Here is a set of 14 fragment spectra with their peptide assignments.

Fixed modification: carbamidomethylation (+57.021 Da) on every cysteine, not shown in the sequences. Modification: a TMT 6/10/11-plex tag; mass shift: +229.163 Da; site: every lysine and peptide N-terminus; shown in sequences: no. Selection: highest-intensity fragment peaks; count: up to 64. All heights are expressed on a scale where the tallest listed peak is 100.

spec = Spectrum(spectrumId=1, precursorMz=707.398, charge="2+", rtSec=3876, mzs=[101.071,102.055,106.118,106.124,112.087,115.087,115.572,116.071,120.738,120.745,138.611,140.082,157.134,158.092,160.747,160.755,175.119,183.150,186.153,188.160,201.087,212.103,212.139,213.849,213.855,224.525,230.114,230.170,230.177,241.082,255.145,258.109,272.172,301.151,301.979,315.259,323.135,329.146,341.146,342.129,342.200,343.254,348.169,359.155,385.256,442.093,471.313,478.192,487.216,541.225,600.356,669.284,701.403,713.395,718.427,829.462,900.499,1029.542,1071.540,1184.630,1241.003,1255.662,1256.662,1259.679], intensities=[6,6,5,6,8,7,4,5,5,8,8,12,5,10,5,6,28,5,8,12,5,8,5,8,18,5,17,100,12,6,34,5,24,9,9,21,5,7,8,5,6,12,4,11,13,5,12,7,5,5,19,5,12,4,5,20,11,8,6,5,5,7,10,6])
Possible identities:
- IQETQAELPR (prob. 0.99)
Elemental formula: C58[13C]4H105N16[15N]O20
Bond coverage: 9 of 9
Stretches of unproven order: none
What each peak is: {"230.17": "tag ion", "255.15": "y2-NH3+", "175.12": "y1+", "272.17": "y2+", "315.26": "a1+", "829.46": "b5+", "600.36": "b3+", "385.26": "y3+", "701.40": "b4+", "471.31": "b2+", "343.25": "b1+", "359.16": "internal-QET", "900.50": "b6+", "158.09": "y1-NH3+", "301.15": "internal-TQA", "341.15": "internal-QET-H2O", "112.09": "imm(R-NH3)", "1029.54": "b7+", "329.15": "internal-QAE", "102.06": "imm(E)", "101.07": "imm(Q)", "1071.54": "y9+", "487.22": "internal-QETQ", "713.40": "y6+"}

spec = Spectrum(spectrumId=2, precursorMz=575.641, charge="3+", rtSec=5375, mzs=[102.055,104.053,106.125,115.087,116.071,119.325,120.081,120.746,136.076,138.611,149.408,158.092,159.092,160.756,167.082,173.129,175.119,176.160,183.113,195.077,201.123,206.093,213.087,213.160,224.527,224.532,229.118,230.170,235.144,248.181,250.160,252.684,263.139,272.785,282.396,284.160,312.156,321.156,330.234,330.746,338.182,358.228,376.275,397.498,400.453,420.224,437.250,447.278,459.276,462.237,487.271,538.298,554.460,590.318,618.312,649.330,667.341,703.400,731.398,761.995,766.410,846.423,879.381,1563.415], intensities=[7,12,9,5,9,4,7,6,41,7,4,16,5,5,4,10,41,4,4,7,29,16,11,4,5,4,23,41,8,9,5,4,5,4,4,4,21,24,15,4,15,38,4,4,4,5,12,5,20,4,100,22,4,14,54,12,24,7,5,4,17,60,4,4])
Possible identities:
- QEMIDIVETVYR (prob. 0.99)
Elemental formula: C73[13C]4H126N17[15N]O24S
Bond coverage: 11 of 11
Stretches of unproven order: none
What each peak is: {"487.27": "b2+", "846.42": "b5+", "618.31": "b3+", "136.08": "imm(Y)", "175.12": "y1+", "230.17": "tag ion", "358.23": "b1+", "201.12": "internal-TV", "321.16": "y2-NH3+", "667.34": "y5+", "229.12": "internal-ID", "538.30": "y4+", "459.28": "a2+", "766.41": "y6+", "158.09": "y1-NH3+", "338.18": "y2+", "330.23": "a1+", "590.32": "a3+", "649.33": "y5-H2O+", "104.05": "imm(M)", "437.25": "y3+", "173.13": "internal-TV-CO", "235.14": "internal-VY-CO", "102.06": "imm(E)", "703.40": "a4+", "263.14": "internal-VY", "731.40": "b4+", "420.22": "y3-NH3+", "213.16": "internal-IV", "183.11": "internal-TV-H2O"}

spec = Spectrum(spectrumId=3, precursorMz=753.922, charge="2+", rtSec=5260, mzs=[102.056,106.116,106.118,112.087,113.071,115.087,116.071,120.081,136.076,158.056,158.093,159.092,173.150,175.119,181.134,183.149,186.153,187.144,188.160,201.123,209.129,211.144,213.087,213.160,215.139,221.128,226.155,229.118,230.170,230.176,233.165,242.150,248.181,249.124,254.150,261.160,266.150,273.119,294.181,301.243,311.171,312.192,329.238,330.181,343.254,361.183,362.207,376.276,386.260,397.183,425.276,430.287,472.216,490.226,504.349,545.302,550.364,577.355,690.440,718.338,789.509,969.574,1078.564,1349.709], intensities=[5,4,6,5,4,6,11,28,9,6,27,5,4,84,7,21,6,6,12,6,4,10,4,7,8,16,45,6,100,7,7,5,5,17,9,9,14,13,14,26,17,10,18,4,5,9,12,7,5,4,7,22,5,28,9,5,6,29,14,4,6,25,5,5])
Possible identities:
- VTFLVLDEADR (prob. 0.99)
Elemental formula: C65[13C]4H112N15[15N]O21
Bond coverage: 8 of 10
Stretches of unproven order: L6-D7, A9-D10
What each peak is: {"230.17": "tag ion", "175.12": "y1+", "577.36": "b3+", "120.08": "imm(F)", "490.23": "y4+", "158.09": "y1-NH3+", "301.24": "a1+", "430.29": "b2+", "329.24": "b1+", "690.44": "b4+", "273.12": "y2-NH3+", "362.21": "internal-TFL", "361.18": "y3+", "789.51": "b5+", "112.09": "imm(R-NH3)", "472.22": "y4-H2O+", "102.06": "imm(E)", "718.34": "y6+"}

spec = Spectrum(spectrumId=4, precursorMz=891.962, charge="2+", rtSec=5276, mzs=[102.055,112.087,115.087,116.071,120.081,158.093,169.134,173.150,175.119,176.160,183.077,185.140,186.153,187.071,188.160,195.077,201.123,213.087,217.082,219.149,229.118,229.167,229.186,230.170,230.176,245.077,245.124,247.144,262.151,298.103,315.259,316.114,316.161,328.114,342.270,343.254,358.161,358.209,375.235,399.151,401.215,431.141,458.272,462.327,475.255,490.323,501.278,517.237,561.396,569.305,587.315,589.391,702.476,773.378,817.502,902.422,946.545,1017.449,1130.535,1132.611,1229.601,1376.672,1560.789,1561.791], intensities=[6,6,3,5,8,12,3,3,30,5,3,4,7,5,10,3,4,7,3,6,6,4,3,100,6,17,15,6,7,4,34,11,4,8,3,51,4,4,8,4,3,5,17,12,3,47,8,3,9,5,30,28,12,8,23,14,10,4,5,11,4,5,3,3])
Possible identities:
- LFVLDEADEM[+15.9949]LSR (prob. 0.99)
Elemental formula: C75[13C]4H128N17[15N]O26S
Bond coverage: 10 of 12
Stretches of unproven order: A7-D8, E9-M10
What each peak is: {"230.17": "tag ion", "343.25": "b1+", "490.32": "b2+", "315.26": "a1+", "175.12": "y1+", "587.32": "y5-CH4SO+", "589.39": "b3+", "817.50": "b5+", "245.08": "internal-DE", "458.27": "y4-CH4SO+", "245.12": "y2-NH3+", "902.42": "y8-CH4SO+", "702.48": "b4+", "158.09": "y1-NH3+", "462.33": "a2+", "316.11": "internal-DEA", "1132.61": "b8+", "946.55": "b6+", "561.40": "a3+", "773.38": "y7-CH4SO+", "375.24": "y3+", "120.08": "imm(F)", "262.15": "y2+", "219.15": "internal-FV-CO", "112.09": "imm(R-NH3)", "102.06": "imm(E)", "229.12": "internal-LD", "247.14": "internal-FV", "1376.67": "y12-CH4SO+", "1130.54": "y10-CH4SO+", "187.07": "internal-AD", "431.14": "internal-DEAD", "298.10": "internal-DEA-H2O", "358.21": "y3-NH3+", "358.16": "internal-LDE", "1017.45": "y9-CH4SO+", "1229.60": "y11-CH4SO+", "201.12": "internal-LS", "217.08": "internal-DE-CO", "475.26": "internal-FVLD"}

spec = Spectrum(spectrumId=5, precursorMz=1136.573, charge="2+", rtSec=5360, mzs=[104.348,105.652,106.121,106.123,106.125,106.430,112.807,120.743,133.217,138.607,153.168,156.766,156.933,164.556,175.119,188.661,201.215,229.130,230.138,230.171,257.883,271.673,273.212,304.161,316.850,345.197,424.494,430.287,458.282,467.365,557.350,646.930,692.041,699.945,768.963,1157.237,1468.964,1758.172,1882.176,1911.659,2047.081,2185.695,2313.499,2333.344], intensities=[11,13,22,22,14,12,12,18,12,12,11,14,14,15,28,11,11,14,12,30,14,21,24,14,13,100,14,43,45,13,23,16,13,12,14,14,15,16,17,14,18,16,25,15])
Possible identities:
- DLVPESQAYM[+15.9949]DLLTFER (prob. 0.90)
Elemental formula: C98[13C]4H159N22[15N]O33S
Bond coverage: 5 of 16
Stretches of unproven order: P4-F15
What each peak is: {"345.20": "b1+", "458.28": "b2+", "430.29": "a2+", "230.17": "tag ion", "175.12": "y1+", "557.35": "b3+", "304.16": "y2+"}

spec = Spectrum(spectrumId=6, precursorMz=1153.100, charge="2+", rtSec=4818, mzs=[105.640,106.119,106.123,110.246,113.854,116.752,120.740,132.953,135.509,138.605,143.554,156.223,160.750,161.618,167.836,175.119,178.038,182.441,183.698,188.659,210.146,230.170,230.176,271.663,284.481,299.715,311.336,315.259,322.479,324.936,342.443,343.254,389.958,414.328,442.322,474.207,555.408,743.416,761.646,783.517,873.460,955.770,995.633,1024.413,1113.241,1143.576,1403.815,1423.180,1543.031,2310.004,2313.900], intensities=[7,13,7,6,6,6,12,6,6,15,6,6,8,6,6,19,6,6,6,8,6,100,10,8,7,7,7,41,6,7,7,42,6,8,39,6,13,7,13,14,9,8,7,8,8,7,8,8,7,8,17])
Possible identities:
- IVILDEADSM[+15.9949]TEGAQQALR (prob. 0.90)
Elemental formula: C94[13C]4H166N25[15N]O35S
Bond coverage: 6 of 18
Stretches of unproven order: L4-D5, E6-E12, G13-L18
What each peak is: {"230.17": "tag ion", "343.25": "b1+", "315.26": "a1+", "442.32": "b2+", "175.12": "y1+", "783.52": "b5+", "555.41": "b3+", "414.33": "a2+", "743.42": "y7+", "1143.58": "y11-CH4SO+"}

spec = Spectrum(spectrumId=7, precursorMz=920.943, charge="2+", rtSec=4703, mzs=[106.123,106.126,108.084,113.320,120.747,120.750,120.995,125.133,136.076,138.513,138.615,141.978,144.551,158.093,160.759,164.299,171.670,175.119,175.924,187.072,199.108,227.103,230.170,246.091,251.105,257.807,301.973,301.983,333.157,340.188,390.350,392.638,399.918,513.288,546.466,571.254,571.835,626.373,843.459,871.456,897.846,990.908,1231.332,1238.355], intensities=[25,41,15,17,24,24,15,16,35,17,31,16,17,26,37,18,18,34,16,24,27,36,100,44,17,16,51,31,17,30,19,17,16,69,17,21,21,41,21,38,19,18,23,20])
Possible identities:
- GPELMNMYVGESER (prob. 0.90)
Elemental formula: C75[13C]4H126N19[15N]O26S2
Bond coverage: 4 of 13
Stretches of unproven order: G1-E3, M5-N6, M7-E13
What each peak is: {"230.17": "tag ion", "513.29": "b3+", "626.37": "b4+", "871.46": "b6+", "136.08": "imm(Y)", "175.12": "y1+", "340.19": "internal-PEL", "158.09": "y1-NH3+", "843.46": "a6+"}

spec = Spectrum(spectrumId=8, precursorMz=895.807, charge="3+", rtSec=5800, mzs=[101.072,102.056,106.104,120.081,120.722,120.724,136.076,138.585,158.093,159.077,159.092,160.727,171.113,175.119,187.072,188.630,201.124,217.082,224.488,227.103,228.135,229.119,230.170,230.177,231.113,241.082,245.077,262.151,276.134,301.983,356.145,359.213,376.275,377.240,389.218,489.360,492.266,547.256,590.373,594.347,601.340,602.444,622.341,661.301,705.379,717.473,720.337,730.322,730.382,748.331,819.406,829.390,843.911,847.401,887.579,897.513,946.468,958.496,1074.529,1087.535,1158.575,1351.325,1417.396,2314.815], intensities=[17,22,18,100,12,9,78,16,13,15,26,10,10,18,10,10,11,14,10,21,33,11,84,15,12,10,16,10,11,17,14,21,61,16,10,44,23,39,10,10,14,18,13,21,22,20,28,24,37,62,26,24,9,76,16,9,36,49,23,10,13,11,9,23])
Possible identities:
- DSDNSVVQFLYGEDGLDILK (prob. 0.99)
Elemental formula: C114[13C]8H191N25[15N]2O40
Bond coverage: 11 of 19
Stretches of unproven order: D1-D3, F9-D14, G15-L16
What each peak is: {"120.08": "imm(F)", "230.17": "tag ion", "136.08": "imm(Y)", "847.40": "b6+", "748.33": "b5+", "376.28": "y1+", "489.36": "y2+", "547.26": "b3+", "946.47": "b7+", "228.14": "internal-VQ", "720.34": "a5+", "819.41": "a6+", "730.32": "b5-H2O+", "829.39": "b6-H2O+", "1074.53": "b8+", "102.06": "imm(E)", "661.30": "b4+", "717.47": "y4+", "602.44": "y3+", "101.07": "imm(Q)", "887.58": "y6+", "245.08": "internal-ED", "159.08": "internal-GE-CO", "217.08": "internal-ED-CO", "276.13": "internal-QF", "229.12": "internal-LD", "201.12": "internal-LD-CO", "171.11": "internal-GL", "389.22": "internal-QFL", "187.07": "internal-GE"}

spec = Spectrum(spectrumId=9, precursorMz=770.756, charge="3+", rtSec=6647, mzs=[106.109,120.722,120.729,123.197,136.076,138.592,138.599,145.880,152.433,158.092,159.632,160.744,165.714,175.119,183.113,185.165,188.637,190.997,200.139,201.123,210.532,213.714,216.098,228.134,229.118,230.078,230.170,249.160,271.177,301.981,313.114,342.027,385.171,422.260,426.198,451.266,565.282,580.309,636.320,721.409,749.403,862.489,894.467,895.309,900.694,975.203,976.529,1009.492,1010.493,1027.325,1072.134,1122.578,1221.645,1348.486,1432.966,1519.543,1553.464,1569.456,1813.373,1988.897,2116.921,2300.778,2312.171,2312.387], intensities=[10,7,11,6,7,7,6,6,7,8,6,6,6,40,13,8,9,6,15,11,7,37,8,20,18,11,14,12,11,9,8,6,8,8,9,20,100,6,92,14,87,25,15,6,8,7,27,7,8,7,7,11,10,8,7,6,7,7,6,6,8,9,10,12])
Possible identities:
- GYDALLNLVLDNTVEYLR (prob. 0.99)
Elemental formula: C102[13C]4H169N24[15N]O32
Bond coverage: 12 of 17
Stretches of unproven order: G1-D3, N12-V14, Y16-L17
What each peak is: {"565.28": "b3+", "636.32": "b4+", "749.40": "b5+", "175.12": "y1+", "976.53": "b7+", "862.49": "b6+", "228.13": "internal-LN", "451.27": "y3+", "229.12": "internal-LD", "894.47": "y7+", "200.14": "internal-LN-CO", "721.41": "a5+", "230.17": "tag ion", "183.11": "internal-TV-H2O", "230.08": "internal-DN", "1122.58": "y9+", "201.12": "internal-TV", "271.18": "y2-NH3+", "1221.65": "y10+", "422.26": "a2+", "1010.49": "y8+ M+1", "216.10": "internal-NT", "158.09": "y1-NH3+", "136.08": "imm(Y)", "1009.49": "y8+", "580.31": "y4+"}

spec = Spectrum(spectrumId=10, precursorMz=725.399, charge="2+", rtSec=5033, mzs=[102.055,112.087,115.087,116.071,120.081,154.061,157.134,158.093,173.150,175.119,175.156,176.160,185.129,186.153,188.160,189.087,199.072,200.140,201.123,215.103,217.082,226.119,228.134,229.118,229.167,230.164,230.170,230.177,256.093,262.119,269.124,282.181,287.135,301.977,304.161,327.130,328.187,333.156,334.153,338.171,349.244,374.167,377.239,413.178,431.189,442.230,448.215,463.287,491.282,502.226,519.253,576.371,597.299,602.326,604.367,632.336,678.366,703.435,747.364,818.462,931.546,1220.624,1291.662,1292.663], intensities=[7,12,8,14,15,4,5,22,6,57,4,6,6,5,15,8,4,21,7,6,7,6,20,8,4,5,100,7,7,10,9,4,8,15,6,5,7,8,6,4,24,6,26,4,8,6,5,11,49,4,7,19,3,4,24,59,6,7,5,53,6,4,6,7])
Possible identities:
- FNLVDLAGSER (prob. 0.99)
Elemental formula: C61[13C]4H105N16[15N]O20
Bond coverage: 9 of 10
Stretches of unproven order: G8-S9
What each peak is: {"230.17": "tag ion", "632.34": "y6+", "175.12": "y1+", "818.46": "b5+", "491.28": "b2+", "377.24": "b1+", "604.37": "b3+", "349.24": "a1+", "158.09": "y1-NH3+", "200.14": "internal-NL-CO", "228.13": "internal-NL", "576.37": "a3+", "120.08": "imm(F)", "112.09": "imm(R-NH3)", "463.29": "a2+", "287.14": "y2-NH3+", "431.19": "y4-NH3+", "189.09": "internal-SE-CO", "229.12": "internal-DL", "102.06": "imm(E)", "519.25": "y5+", "217.08": "internal-SE", "201.12": "internal-DL-CO", "328.19": "internal-LVD", "703.44": "b4+", "442.23": "internal-NLVD", "931.55": "b6+", "304.16": "y2+", "215.10": "internal-VD", "185.13": "internal-LA", "374.17": "y3-NH3+", "448.22": "y4+", "747.36": "y7+", "157.13": "internal-LA-CO", "502.23": "y5-NH3+", "199.07": "internal-SE-H2O"}

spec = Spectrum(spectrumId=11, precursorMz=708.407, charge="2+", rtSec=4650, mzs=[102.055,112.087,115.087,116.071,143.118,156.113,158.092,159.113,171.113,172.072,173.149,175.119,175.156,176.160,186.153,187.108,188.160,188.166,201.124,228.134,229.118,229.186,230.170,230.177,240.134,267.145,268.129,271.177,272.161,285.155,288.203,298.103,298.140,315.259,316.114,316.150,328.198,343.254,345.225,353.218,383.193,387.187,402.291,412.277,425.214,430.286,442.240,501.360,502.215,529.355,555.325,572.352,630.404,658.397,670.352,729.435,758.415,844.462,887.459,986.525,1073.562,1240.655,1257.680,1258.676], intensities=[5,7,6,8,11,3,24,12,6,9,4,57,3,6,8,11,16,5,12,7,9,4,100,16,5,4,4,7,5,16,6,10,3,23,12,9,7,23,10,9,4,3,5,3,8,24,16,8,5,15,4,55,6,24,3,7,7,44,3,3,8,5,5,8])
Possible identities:
- LSVEADINGLR (prob. 0.99)
Elemental formula: C58[13C]4H107N16[15N]O20
Bond coverage: 9 of 10
Stretches of unproven order: I7-N8
What each peak is: {"230.17": "tag ion", "175.12": "y1+", "572.35": "y5+", "844.46": "b6+", "430.29": "b2+", "658.40": "b4+", "158.09": "y1-NH3+", "315.26": "a1+", "343.25": "b1+", "442.24": "y4-NH3+", "285.16": "internal-ING", "529.36": "b3+", "201.12": "internal-VE-CO", "159.11": "internal-SV-CO", "316.11": "internal-EAD", "187.11": "internal-SV", "143.12": "internal-GL-CO", "298.10": "internal-EAD-H2O", "345.23": "y3+", "172.07": "internal-NG", "229.12": "internal-VE", "316.15": "internal-SVE", "1073.56": "y10+", "501.36": "a3+", "228.13": "internal-IN", "729.44": "b5+", "758.42": "y7+", "112.09": "imm(R-NH3)", "271.18": "y2-NH3+", "328.20": "y3-NH3+", "630.40": "a4+", "288.20": "y2+", "171.11": "internal-GL", "102.06": "imm(E)", "402.29": "a2+", "555.33": "y5-NH3+", "887.46": "y8+", "986.53": "y9+", "387.19": "internal-SVEA", "412.28": "b2-H2O+", "298.14": "internal-SVE-H2O", "670.35": "y6-NH3+"}

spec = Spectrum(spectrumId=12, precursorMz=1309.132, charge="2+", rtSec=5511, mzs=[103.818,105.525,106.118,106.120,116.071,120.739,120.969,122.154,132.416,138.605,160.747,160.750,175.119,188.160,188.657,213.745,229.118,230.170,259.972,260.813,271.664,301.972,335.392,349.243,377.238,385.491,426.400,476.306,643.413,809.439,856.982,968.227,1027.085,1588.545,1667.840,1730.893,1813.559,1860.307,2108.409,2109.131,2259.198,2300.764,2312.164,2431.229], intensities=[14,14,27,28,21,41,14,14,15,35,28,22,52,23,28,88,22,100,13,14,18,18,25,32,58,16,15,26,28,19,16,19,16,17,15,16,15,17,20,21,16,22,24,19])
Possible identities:
- FVFEGM[+15.9949]EESGSEGLDDLLLER (prob. 0.90)
Elemental formula: C111[13C]4H178N25[15N]O41S
Bond coverage: 5 of 20
Stretches of unproven order: F3-G5, M6-D16, L17-E20
What each peak is: {"230.17": "tag ion", "377.24": "b1+", "175.12": "y1+", "349.24": "a1+", "643.41": "y5+", "476.31": "b2+", "809.44": "b5+"}

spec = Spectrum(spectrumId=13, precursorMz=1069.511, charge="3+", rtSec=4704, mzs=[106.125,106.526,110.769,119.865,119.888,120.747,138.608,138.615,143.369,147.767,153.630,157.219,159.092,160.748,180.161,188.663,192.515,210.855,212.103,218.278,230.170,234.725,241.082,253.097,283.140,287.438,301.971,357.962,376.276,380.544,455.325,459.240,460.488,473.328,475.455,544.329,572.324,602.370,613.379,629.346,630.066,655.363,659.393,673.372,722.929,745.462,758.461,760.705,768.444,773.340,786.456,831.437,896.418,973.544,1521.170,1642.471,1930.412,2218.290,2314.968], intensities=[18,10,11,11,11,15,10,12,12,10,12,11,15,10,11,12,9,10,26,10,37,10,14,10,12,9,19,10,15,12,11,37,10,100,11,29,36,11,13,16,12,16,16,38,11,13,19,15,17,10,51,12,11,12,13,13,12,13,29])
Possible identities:
- DNLTLWTSDM[+15.9949]QAEEVDPNAGDGEPK (prob. 0.90)
Elemental formula: C130[13C]8H214N32[15N]2O51S
Bond coverage: 9 of 24
Stretches of unproven order: D1-N2, W6-A19, G20-D21
What each peak is: {"473.33": "y2+", "786.46": "b5+", "673.37": "b4+", "459.24": "b2+", "230.17": "tag ion", "572.32": "b3+", "544.33": "a3+", "758.46": "a5+", "768.44": "b5-H2O+", "655.36": "b4-H2O+", "659.39": "y4+", "159.09": "imm(W)", "376.28": "y1+", "831.44": "y6+", "283.14": "internal-PNA", "602.37": "y3+"}

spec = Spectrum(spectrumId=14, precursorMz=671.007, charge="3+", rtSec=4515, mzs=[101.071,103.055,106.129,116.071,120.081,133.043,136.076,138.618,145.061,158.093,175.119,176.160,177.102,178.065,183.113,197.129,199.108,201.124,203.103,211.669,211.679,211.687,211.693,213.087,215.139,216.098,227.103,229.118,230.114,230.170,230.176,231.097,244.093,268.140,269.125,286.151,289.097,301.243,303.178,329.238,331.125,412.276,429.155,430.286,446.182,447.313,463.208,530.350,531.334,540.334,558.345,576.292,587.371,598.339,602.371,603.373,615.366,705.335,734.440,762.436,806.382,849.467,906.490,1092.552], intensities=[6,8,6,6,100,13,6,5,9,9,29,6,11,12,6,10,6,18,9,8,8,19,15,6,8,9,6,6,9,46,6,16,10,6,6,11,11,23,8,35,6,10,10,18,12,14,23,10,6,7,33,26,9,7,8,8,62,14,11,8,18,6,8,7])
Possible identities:
- VTQGFSGADLTEICQR (prob. 0.99)
Elemental formula: C82[13C]4H140N23[15N]O29S
Bond coverage: 14 of 15
Stretches of unproven order: A8-D9
What each peak is: {"120.08": "imm(F)", "615.37": "b4+", "230.17": "tag ion", "329.24": "b1+", "558.35": "b3+", "175.12": "y1+", "576.29": "y4+", "463.21": "y3+", "301.24": "a1+", "201.12": "internal-DL-CO", "430.29": "b2+", "806.38": "y6+", "231.10": "internal-TE", "705.34": "y5+", "133.04": "imm(C(cam))", "446.18": "y3-NH3+", "289.10": "internal-CQ", "286.15": "y2-NH3+", "734.44": "a5+", "530.35": "a3+", "412.28": "b2-H2O+", "244.09": "internal-GAD", "197.13": "internal-LT-H2O", "587.37": "a4+", "216.10": "internal-SGA", "158.09": "y1-NH3+", "203.10": "internal-TE-CO", "145.06": "internal-SG", "230.11": "internal-TQ", "906.49": "b7+", "215.14": "internal-LT", "303.18": "y2+", "762.44": "b5+", "1092.55": "b9+", "598.34": "b4-NH3+", "540.33": "b3-H2O+", "849.47": "b6+", "229.12": "internal-DL", "331.13": "internal-SGAD", "213.09": "internal-TE-H2O", "101.07": "imm(Q)"}

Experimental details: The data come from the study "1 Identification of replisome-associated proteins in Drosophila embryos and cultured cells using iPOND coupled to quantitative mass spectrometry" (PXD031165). The sample was obtained from Drosophila melanogaster. iPOND (isolation of proteins on nascent DNA) coupled to TMT quantitative proteomics was used to identify replication fork-associated proteins in post-MZT Drosophila embryos and cultured S2 cells. EdU pulse-labelled samples were compared with thymidine chase controls across biological replicates multiplexed in one TMT experiment per system. Sample conditions: material: whole embryos; time: 3-5 h after egg laying (post-MZT); extract: iPOND streptavidin pull-down of EdU-labelled nascent chromatin; multiplexed conditions: EdU pulse and thymidine chase replicates. The proteins were cleaved with trypsin. Peptide fragmentation: HCD.